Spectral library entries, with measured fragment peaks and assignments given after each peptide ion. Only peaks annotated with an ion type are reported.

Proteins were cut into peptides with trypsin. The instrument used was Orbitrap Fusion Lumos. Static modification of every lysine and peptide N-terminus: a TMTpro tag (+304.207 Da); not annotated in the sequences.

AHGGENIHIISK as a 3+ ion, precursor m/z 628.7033
110.071 50 immonium H
305.213 33 tag ion
314.177 7 b4^2
348.255 7 a1
376.252 11 b1
378.701 14 b5^2
435.722 100 b6^2
451.322 59 y1
492.264 70 b7^2
513.310 14 b2
538.350 85 y2
560.794 63 b8^2
651.436 82 y3
756.390 8 b5
764.517 39 y4
870.437 42 b6
901.583 16 y5
955.528 19 a7
983.519 50 b7
Probability correct: 0.99

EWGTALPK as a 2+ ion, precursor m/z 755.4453
305.214 22 tag ion
406.261 5 a1
434.256 29 b1
451.318 24 y1
548.372 100 y2
620.334 13 b2
661.459 11 y3
677.356 8 b3
732.494 6 y4
746.445 7 precursor-H2O^2
778.403 14 b4
816.513 24 y5-NH3
831.432 9 b5-H2O
849.440 44 b5
890.562 10 y6
962.525 43 b6
1076.639 9 y7
Probability correct: 0.90

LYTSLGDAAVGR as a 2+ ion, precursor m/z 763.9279
305.214 27 tag ion
390.301 19 a1
418.299 29 b1
473.282 100 y5
581.354 12 b2
645.331 7 y7
754.915 18 precursor-H2O^2
758.411 10 y8
769.434 13 b4
845.440 11 y9
882.513 7 b5
946.489 14 y10
1054.576 21 b7
1109.560 37 y11
1196.647 10 b9
Probability correct: 0.99

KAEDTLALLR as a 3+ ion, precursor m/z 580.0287
175.119 56 y1
271.176 13 y2-NH3
288.202 10 y2
305.216 7 tag ion
369.261 14 b1^2
384.260 7 y3-NH3
401.287 6 y3
404.780 5 b2^2
469.302 4 b3^2
472.324 10 y4
526.815 39 b4^2
577.340 39 b5^2
633.881 42 b6^2
669.399 85 b7^2
686.454 100 y6
801.481 25 y7
930.526 8 y8
1001.560 38 y9
Probability correct: 0.99

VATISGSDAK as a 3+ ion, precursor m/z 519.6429
117.066 3 internal-SG-CO
145.060 8 internal-SG
203.066 3 internal-SD
214.082 4 internal-SGS-H2O
232.092 4 internal-SGS
242.076 6 internal-GSD-H2O
260.087 3 internal-GSD
305.214 8 tag ion
347.119 7 internal-SGSD
376.286 6 a1
382.216 5 y5-H2O^2
404.282 23 b1
434.292 2 y1-NH3
451.319 75 y1
475.319 36 b2
522.356 53 y2
548.371 6 a3
558.356 40 b3-H2O
576.366 100 b3
619.372 3 y3-H2O
637.383 22 y3
661.455 6 a4
671.440 11 b4-H2O
689.451 24 b4
706.406 2 y4-H2O
724.416 9 y4
758.472 3 b5-H2O
763.427 4 y5-H2O
776.480 8 b5
781.438 10 y5
815.495 3 b6-H2O
833.504 4 b6
850.459 6 y6-H2O
868.469 9 y6
Probability correct: 0.99